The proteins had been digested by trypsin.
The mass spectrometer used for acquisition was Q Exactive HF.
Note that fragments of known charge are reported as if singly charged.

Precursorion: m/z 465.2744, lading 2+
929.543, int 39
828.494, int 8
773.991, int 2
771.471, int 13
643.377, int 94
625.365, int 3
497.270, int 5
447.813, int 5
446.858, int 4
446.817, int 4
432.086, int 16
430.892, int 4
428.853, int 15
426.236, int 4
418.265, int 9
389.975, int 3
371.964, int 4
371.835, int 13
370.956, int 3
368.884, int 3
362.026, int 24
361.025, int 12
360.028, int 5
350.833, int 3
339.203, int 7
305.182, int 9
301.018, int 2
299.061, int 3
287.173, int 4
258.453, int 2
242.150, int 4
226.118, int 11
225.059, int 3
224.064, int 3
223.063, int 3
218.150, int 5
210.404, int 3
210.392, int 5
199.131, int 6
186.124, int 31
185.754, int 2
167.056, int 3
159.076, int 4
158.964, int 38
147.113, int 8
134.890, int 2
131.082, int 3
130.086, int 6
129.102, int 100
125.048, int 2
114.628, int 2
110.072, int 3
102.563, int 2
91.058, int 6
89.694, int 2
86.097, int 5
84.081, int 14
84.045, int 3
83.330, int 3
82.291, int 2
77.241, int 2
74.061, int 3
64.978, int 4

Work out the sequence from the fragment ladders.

The 2+ precursor at m/z 465.2744 corresponds to a neutral mass of 928.534 Da.

Stepping through the y ions from the C-terminus, beginning from water plus a proton (19.018):
y1 147.113: +128.095 = K
y2 218.150: +71.037 = A
y3 305.182: +87.032 = S
y4 418.265: +113.083 = L/I
y6 643.377: +225.112 = a gap that may be P + Q (this step gives no order)
y7 771.471: +128.094 = K
y8 828.494: +57.023 = G
Mass difference, last y ion to MH+: 101.05 = T

b ladder as read from the N-terminus, with a proton (1.007) as the base:
b2 159.076: +158.069 = a gap that may be A + S, or G + T (this step gives no order)
b3 287.173: +128.097 = K
b 625.365: +338.192 = an unassigned stretch
Beyond the last b ion, up to the whole peptide (MH+, less water): 286.17 = an unassigned stretch

Together the steps give TGK{225.112}LSAK, with each open stretch written as its mass. Each L may be isoleucine.

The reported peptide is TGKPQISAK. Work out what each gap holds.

- PQ: calculated 225.111, observed 225.112
Its calculated mass is 928.534 Da, and the precursor gives 928.534.

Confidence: 0.99
Marked peaks: 129.102 y1-H2O; 643.377 y6; 929.543 parent; 84.081 imm. K-NH3; 771.471 y7; 305.182 y3; 418.265 y4; 147.113 y1; 828.494 y8; 339.203 int(PQI); 130.086 y1-NH3; 497.270 int(PQISA); 86.097 imm. L/I; 218.150 y2; 287.173 b3; 426.236 int(PQIS); 159.076 b2; 131.082 a2; 84.045 imm. Q-NH3; 74.061 a1; 625.365 b6